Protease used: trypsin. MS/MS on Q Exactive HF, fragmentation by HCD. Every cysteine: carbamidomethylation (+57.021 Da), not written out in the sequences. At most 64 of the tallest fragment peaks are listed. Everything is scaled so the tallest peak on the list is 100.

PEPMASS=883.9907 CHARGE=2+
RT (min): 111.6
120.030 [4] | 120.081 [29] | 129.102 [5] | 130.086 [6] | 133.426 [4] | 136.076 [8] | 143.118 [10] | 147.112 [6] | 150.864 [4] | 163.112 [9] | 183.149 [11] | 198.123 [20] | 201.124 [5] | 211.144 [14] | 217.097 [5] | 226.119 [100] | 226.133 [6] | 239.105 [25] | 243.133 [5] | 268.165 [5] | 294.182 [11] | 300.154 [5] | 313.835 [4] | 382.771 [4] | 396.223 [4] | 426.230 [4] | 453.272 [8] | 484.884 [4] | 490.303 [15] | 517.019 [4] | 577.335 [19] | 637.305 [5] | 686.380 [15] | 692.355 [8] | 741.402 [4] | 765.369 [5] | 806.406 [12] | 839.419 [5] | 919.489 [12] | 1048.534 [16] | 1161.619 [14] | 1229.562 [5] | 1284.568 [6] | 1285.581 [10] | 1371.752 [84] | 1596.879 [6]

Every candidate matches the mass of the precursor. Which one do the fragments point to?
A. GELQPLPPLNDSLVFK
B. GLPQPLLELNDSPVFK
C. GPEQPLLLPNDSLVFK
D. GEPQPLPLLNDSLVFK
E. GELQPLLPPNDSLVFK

Answer B: GLPQPLLELNDSPVFK.

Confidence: 99%
Assignments: 120.08: imm. F; 129.10: y1-18; 130.09: y1-17; 143.12: a2; 147.11: y1; 183.15: int(LP-28); 198.12: int(PQ-28); 211.14: int(LP); 226.12: int(PQ); 243.13: int(LE); 268.17: b3; 294.18: y2; 396.22: b4; 453.27: int(PLLE); 490.30: y4; 577.34: y5; 686.38: y12^2+; 692.36: y6; 741.40: y13-18^2+; 806.41: y7; 919.49: y8; 1048.53: y9; 1161.62: y10; 1371.75: y12; 1596.88: y14